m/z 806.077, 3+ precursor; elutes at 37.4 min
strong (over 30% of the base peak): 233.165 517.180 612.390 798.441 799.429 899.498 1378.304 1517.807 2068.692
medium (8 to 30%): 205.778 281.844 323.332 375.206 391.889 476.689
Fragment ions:
y(5): 612.39
y(7): 798.44
y(8): 899.50
b(3): 375.21
a(2): 233.17
First choice: LFNPPKKDM(ox)TDDVTGEPLVQR
Match confidence: 0.60
Precursor neutral mass: 2415.209 Da

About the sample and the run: Sample organism: Candida albicans. The study develops mass spectrometry and bioinformatics pipelines to detect low-level amino acid misincorporation across the Candida albicans proteome. It compares a wild-type strain with an engineered strain that misincorporates leucine at high levels at CUG codons. Each lysate was split into 8 gel fractions, and the fractions were reinjected using exclusion lists. The sample: strain: T0; genotype: wild type; material: cells; medium: YPD; time: exponential phase (OD 1.0-1.5). Protease: trypsin. Recorded on Q Exactive.